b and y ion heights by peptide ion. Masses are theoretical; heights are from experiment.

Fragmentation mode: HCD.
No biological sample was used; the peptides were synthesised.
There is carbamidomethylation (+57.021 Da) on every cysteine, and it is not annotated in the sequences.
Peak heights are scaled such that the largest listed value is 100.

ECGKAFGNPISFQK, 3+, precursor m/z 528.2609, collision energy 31
147.113	9	y1
275.171	11	y2
290.081	5	b2
360.208	79	y6(2+)
375.666	3	b7(2+)
422.240	11	y3
432.687	1	b8(2+)
481.213	3	b9(2+)
509.272	100	y4
546.234	2	b5
618.840	1	y11(2+)
622.356	34	y5
647.351	13	y12(2+)
693.302	3	b6
719.409	83	y6
727.366	7	y13(2+)
750.324	7	b7
833.452	2	y7
864.367	14	b8
890.473	5	y8
1037.542	3	y9
1108.579	4	y10

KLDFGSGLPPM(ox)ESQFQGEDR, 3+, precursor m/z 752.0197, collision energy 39
175.119	100	y1
242.186	8	b2
290.146	31	y2
357.213	13	b3
419.188	6	y3
458.250	5	b9(2+)
476.210	39	y4
604.269	24	y5
670.283	7	y11(2+)
705.357	24	b7
718.809	7	y12(2+)
752.361	34	b14(2+)
818.441	54	b8
879.396	17	y7
966.428	34	y8
1095.470	25	y9

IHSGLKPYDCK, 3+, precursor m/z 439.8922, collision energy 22
147.113	1	y1
251.150	34	b2
307.143	33	y2
318.695	2	b6(2+)
338.182	3	b3
341.647	36	y5(2+)
367.221	2	b7(2+)
395.204	3	b4
405.694	2	y6(2+)
422.170	2	y3
448.753	1	b8(2+)
490.747	6	y8(2+)
506.267	27	b9(2+)
508.288	15	b5
534.263	100	y9(2+)
585.234	4	y4
586.282	1	b10(2+)
602.793	26	y10(2+)
636.383	6	b6
682.286	25	y5
810.381	1	y6
980.487	1	y8

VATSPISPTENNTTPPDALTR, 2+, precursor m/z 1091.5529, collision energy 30
171.113	6	b2
175.119	7	y1
272.160	7	b3
359.193	5	b4
389.251	4	y3
456.245	6	b5
460.288	20	y4
672.367	7	y6
763.876	11	y14(2+)
769.420	100	y7
807.392	16	y15(2+)
870.468	14	y8
912.460	29	y17(2+)
955.976	6	y18(2+)
971.516	8	y9
1085.559	10	y10
1199.601	17	y11
1526.745	65	y14
1613.777	26	y15
1823.913	11	y17

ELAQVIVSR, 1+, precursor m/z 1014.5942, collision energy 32
175.119	61	y1
243.134	17	b2
262.151	13	y2
314.171	17	b3
361.219	15	y3
442.230	76	b4
474.303	11	y4
541.298	100	b5
573.372	10	y5
654.382	40	b6
753.451	13	b7
885.552	47	y8

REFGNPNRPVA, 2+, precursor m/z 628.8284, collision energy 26
286.176	12	y3
351.172	11	b6(2+)
486.244	100	b8(2+)
534.770	18	b9(2+)
584.305	55	b10(2+)
604.284	23	b5
971.506	18	y9
1068.533	11	b9
1100.548	13	y10

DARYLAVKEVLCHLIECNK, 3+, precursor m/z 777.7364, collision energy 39
147.113	69	y1
187.071	13	b2
261.156	42	y2
332.160	12	y5(2+)
343.172	18	b3
421.186	41	y3
457.232	10	y7(2+)
506.236	9	b4
523.785	49	b9(2+)
550.229	36	y4
573.319	15	b10(2+)
619.320	29	b5
663.313	35	y5
690.357	81	b6
776.397	26	y6
778.406	45	b13(2+)
789.425	100	b7
834.948	24	b14(2+)
913.456	17	y7
917.520	26	b8
1046.563	24	b9
1073.487	15	y8
1145.631	7	b10
1186.571	9	y9
1258.715	8	b11

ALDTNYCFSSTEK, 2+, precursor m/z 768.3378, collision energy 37
147.113	32	y1
185.128	99	b2
276.155	26	y2
300.155	42	b3
377.203	46	y3
401.203	13	b4
429.687	2	y7(2+)
464.235	64	y4
511.218	5	y8(2+)
515.246	8	b5
551.267	100	y5
678.309	4	b6
698.336	83	y6
858.366	96	y7
985.408	3	b8
1021.430	51	y8
1135.472	23	y9
1236.520	15	y10
1351.547	19	y11

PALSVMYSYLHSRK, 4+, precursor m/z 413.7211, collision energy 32
147.113	36	y1
169.097	99	b2
264.156	31	y4(2+)
282.181	76	b3
320.698	38	y5(2+)
369.213	85	b4
390.246	63	y3
402.230	42	y6(2+)
445.746	100	y7(2+)
468.282	37	b5
592.798	26	y9(2+)
640.389	80	y5
762.385	16	b7
803.452	38	y6
890.484	42	y7

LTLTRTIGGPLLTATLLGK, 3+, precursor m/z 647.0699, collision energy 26
147.113	3	y1
204.134	10	y2
215.139	35	b2
317.218	6	y3
328.223	1	b3
343.713	3	b6(2+)
352.221	4	y7(2+)
400.255	3	b7(2+)
408.763	4	y8(2+)
428.766	1	b8(2+)
429.271	1	b4
430.302	5	y4
457.277	5	b9(2+)
505.803	27	b10(2+)
513.832	29	y10(2+)
531.350	14	y5
542.342	4	y11(2+)
562.345	31	b11(2+)
570.853	1	y12(2+)
585.372	4	b5
602.387	32	y6
618.887	10	b12(2+)
669.411	8	b13(2+)
686.420	8	b6
703.435	100	y7
755.454	2	b15(2+)
755.969	7	y15(2+)
799.504	13	b7
806.493	26	y16(2+)
816.519	54	y8
856.525	13	b8
863.035	95	y17(2+)
913.547	75	b9
913.559	75	y18(2+)
929.603	9	y9
1010.599	4	b10
1026.656	5	y10
1083.677	1	y11
1123.683	24	b11
1140.699	9	y12
1236.767	3	b12

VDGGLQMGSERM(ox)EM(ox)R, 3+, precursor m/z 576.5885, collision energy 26
175.119	6	y1
215.103	22	b2
514.218	8	y8(2+)
570.288	8	b6
579.739	19	y9(2+)
643.768	39	y10(2+)
700.310	13	y11(2+)
728.821	9	y12(2+)
757.331	100	y13(2+)
814.845	94	y14(2+)

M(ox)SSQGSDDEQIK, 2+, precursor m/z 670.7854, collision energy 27
147.113	27	y1
235.075	73	b2
260.197	22	y2
507.187	17	b5
834.384	26	y7
891.405	100	y8
1019.464	36	y9
1106.496	47	y10
1193.528	17	y11